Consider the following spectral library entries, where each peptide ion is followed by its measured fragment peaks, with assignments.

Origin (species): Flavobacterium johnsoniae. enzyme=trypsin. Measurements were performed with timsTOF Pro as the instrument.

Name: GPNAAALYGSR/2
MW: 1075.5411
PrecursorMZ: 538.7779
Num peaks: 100
269.124 6 b3
295.140 7
307.140 5
309.155 4
312.164 7 a4
314.173 7
325.141 5
340.161 5 b4
341.160 5
366.178 18
370.048 5
383.200 7
383.215 4
390.159 4
394.168 15 b5-NH3
395.136 7
398.217 3
408.185 3
411.186 8
411.205 30 b5
423.086 5
431.193 6
437.191 9
437.208 7
444.195 4
445.742 5
447.197 5
454.247 3
462.223 6
465.211 10 b6-NH3
478.231 5
479.194 6
479.256 4
482.234 63 b6
482.280 6
497.229 3
503.243 3
507.258 4
508.243 7
510.263 12 y10^2+
521.257 14
530.307 2
533.272 8
535.256 4
546.277 3
549.279 2
560.323 4
578.294 15 b7-NH3
585.270 3
595.320 67 b7
595.953 9
614.303 6
626.439 4
644.340 4
645.318 2
662.311 5
662.356 5
666.357 100 y6
671.655 6
703.366 4
707.391 4
720.354 2
721.387 7
728.414 3
729.414 6
733.397 3
734.697 4
737.396 96 y7
747.248 3
750.416 5
751.323 5
756.401 3
766.297 2
790.436 4
795.367 3
808.430 80 y8
813.701 3
813.850 2
815.405 5 b9
817.410 5
853.386 3
865.456 3
889.436 5
905.443 6 y9-NH3
907.465 2
907.536 5
920.539 3
922.476 19 y9
923.475 29
928.421 4
933.445 5
933.479 3
934.455 6
934.583 3
935.425 4
935.507 3
938.406 4
1002.476 3
1058.540 24
1076.542 29 precursor
Confidence: 0.99